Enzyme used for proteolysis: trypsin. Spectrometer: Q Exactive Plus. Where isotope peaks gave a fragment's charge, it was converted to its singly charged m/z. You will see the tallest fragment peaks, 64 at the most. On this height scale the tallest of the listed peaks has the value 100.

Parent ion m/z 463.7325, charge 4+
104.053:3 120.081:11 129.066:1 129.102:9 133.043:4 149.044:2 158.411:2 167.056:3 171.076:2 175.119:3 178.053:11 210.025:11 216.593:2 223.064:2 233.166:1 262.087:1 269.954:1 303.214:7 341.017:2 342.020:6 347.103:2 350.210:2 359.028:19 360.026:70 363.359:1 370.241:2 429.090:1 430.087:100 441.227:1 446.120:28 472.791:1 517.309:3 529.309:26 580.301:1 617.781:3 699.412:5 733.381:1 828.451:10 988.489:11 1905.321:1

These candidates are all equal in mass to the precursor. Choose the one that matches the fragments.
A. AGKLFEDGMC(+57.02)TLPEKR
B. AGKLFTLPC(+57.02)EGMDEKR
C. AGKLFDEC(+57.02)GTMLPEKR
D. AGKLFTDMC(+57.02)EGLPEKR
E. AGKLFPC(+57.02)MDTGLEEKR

Answer: D
Compare the matched b and y ions: 6 for A, 6 for B, 6 for C, 12 for D and 5 for E.

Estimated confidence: 99%
Ion assignments:
| m/z | ion |
|---|---|
| 175.119 | y1+ |
| 303.214 | y2+ |
| 529.309 | y4+ |
| 699.412 | y6+ |
| 350.210 | y6++ |
| 828.451 | y7+ |
| 988.489 | y8+ |
| 617.781 | y10++ |
| 129.066 | b2+ |
| 370.241 | b4+ |
| 517.309 | b5+ |
| 733.381 | b7+ |
| 120.081 | b3-H2O++ |
| 347.103 | int C(+57.02)EG |
| 104.053 | imm. M |
| 133.043 | imm. C(cam) |